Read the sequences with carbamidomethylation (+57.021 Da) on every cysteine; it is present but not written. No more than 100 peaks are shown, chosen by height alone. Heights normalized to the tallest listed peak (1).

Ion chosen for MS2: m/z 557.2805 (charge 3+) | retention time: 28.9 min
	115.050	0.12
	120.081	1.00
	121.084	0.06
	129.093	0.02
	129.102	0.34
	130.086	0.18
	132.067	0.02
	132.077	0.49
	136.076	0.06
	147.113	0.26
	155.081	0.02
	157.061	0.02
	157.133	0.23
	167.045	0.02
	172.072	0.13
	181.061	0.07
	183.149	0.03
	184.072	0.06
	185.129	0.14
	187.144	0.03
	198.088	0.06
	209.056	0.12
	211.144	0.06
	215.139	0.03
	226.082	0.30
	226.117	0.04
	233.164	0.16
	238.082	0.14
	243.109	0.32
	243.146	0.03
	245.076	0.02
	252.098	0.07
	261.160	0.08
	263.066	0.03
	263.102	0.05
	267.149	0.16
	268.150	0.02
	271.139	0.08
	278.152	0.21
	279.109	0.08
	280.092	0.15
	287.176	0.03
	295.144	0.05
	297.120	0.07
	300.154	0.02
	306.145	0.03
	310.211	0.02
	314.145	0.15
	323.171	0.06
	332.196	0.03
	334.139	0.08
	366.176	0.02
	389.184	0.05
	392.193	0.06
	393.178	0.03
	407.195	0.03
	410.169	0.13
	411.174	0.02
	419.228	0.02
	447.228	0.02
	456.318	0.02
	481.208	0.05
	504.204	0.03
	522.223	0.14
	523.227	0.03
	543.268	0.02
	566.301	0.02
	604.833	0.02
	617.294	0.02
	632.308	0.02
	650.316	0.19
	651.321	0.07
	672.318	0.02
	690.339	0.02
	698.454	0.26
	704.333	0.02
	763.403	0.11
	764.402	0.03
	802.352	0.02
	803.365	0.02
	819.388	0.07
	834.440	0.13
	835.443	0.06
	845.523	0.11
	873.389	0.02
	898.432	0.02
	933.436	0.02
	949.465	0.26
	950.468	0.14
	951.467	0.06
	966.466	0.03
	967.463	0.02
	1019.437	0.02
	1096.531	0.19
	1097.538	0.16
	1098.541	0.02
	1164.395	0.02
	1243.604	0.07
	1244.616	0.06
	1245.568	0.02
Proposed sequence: NQALFFDAIKDEMK
Match confidence: 99%
Elemental formula: C75H116N18O23S; Error: +0.9 ppm; Intensity explained: 66%; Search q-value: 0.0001; From protein: Probable iron chelatin transport ATP-binding protein HP_0888 (HP_0888, O05732); Residues: 174-187; Species: Helicobacter pylori; Order not shown by the fragments: N1-Q2
Peak identities:
imm(F)	120.08
imm(F) M+1	121.08
y1-18	129.10
y1-17	130.09
y1	147.11
int AL-28	157.13
int AL	185.13
b2-17	226.08
int LF-28	233.16
b2	243.11
int DE	245.08
int LF	261.16
int FD	263.10
int FF-28	267.15
int FF-28 M+1	268.15
y2	278.15
int FF	295.14
b3-17	297.12
int DAI	300.15
b3	314.15
int ALF	332.20
int FDA	334.14
y3-18	389.18
y3	407.20
int FFD	410.17
int FFD M+1	411.17
int FFDA	481.21
y4	522.22
y4 M+1	523.23
b10-17(2+)	566.30
y5-18	632.31
y5	650.32
y5 M+1	651.32
b6-17	704.33
y6	763.40
y6 M+1	764.40
y7	834.44
y7 M+1	835.44
y8	949.47
y8 M+1	950.47
y8 M+2	951.47
y9	1096.53
y9 M+1	1097.54
y9 M+2	1098.54
y10	1243.60
y10 M+1	1244.62

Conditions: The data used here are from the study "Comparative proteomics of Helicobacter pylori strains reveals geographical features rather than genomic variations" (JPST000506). The peptides come from proteins digested with trypsin.